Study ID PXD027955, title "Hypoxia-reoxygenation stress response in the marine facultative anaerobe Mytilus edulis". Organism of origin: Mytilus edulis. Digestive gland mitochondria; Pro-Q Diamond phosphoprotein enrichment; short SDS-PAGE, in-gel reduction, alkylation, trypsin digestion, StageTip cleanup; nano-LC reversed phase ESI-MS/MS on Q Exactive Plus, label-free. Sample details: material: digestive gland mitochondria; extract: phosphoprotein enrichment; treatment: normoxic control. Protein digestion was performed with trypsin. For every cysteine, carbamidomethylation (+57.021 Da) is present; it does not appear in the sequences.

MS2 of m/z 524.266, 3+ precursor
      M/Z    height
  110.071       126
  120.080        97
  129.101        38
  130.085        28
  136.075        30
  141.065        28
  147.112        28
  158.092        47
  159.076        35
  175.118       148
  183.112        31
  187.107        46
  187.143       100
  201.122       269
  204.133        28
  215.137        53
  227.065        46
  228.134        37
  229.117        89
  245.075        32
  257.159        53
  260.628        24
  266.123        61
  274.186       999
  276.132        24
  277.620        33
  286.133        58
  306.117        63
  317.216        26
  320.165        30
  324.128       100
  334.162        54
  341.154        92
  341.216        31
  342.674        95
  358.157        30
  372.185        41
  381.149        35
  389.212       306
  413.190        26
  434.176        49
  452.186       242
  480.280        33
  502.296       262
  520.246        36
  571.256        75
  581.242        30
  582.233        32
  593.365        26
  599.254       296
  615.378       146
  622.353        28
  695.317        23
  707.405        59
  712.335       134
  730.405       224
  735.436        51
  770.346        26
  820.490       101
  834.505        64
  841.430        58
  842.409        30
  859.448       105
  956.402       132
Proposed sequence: ADHQFLEDLIDVR 0.99
Calculated monoisotopic mass: 1569.7787 Da; Matched intensity: 77%; Bond coverage: 10 of 12; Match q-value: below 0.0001; Protein: Large ribosomal subunit protein uL4m (MEDL_62930, A0A8S3VAX0); Order taken from the database: A1-H3
Peak labels: 175.12 y1+, 274.19 y2+, 389.21 y3+, 502.30 y4+, 615.38 y5+, 730.41 y6+, 859.45 y7+, 324.13 b3+, 452.19 b4+, 599.25 b5+, 712.34 b6+, 956.40 b8+, 158.09 y1-NH3+, 257.16 y2-NH3+, 372.19 y3-NH3+, 841.43 y7-H2O+, 306.12 b3-H2O+, 434.18 b4-H2O+, 581.24 b5-H2O+, 582.23 b5-NH3+, 695.32 b6-NH3+, 159.08 a2+, 571.26 a5+, 201.12 int(DL-CO), 227.07 int(ED-H2O), 229.12 int(DL), 245.08 int(ED), 266.12 int(HQ), 276.13 int(QF), 358.16 int(LED), 381.15 int(DHQ), 413.19 int(HQF), 110.07 imm H, 120.08 imm F